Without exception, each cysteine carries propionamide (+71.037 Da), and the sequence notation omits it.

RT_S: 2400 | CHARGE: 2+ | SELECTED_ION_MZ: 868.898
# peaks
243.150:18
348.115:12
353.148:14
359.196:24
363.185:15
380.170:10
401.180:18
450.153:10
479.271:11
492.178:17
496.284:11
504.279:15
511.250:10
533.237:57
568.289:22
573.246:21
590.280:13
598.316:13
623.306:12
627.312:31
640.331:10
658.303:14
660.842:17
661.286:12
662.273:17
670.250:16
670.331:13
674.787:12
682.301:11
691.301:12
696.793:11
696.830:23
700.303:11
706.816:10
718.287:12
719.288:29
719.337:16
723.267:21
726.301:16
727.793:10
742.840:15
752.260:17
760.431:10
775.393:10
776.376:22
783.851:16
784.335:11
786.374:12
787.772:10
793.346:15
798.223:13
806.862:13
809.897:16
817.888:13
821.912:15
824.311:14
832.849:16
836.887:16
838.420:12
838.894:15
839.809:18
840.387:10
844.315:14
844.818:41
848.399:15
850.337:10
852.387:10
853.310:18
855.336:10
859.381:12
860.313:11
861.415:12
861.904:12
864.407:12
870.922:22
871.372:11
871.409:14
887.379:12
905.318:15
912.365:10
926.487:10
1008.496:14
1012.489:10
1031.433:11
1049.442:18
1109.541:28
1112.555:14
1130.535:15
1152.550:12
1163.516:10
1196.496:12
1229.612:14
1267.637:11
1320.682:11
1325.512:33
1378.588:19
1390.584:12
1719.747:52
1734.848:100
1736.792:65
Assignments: y3 +PDK = 359.196; y4 +C = 533.237; y6 +SV = 719.337; y10 = 1049.442; y11 +M[Oxidation] = 1196.496; y12 +E = 1325.512; y14++ +IQ = 783.851; y15++ +L = 840.387; b13 = 1378.588; y8-H2O = 887.379; y10-H2O = 1031.433; y13-H2O++ = 718.287; b6-H2O = 670.331
Best match: GLIQEM[Oxidation]SGDASVCPDK
Confidence: 0.99
PTMs: oxidation on M6 | Theoretical neutral mass: 1735.7757 Da | Bonds covered: 8 of 15 | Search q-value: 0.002 | From protein: Semaphorin-4D (SEMA4D, Q92854) | Residues: 541-556 | Stretches of unproven order: I3-Q4, S7-A10, S11-V12, P14-K16

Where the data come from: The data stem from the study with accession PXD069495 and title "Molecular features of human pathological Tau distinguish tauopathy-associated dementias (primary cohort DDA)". Taxonomy: Homo sapiens. The sample: material: cerebral cortex; clinical group: chronic traumatic encephalopathy; extract: sarkosyl-insoluble fraction. Proteolytic enzyme: trypsin. Source instrument: timsTOF Pro.